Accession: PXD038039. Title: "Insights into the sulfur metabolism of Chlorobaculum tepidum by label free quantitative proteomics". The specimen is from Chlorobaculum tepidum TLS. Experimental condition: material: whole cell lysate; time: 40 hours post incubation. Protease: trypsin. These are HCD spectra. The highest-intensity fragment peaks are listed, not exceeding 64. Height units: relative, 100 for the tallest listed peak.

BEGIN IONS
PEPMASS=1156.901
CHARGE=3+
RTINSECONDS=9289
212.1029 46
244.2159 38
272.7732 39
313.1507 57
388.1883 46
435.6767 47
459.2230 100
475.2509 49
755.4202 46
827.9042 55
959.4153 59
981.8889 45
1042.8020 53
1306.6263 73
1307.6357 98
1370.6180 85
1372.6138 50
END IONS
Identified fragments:
* 475.2509 = y5
* 959.4153 = y9
* 1370.6180 = y13
* 388.1883 = b3
* 459.2230 = b4
* 1306.6263 = y13-64
* 827.9042 = b15-18^2
* 313.1507 = int(PNT)
* 1307.6357 = y13-64 iso1
Putative IDs:
1. [-17.0265]-QYIAANHKLDGYDVTLLTVPNTVSYSM[+15.9949]GVDGK	60%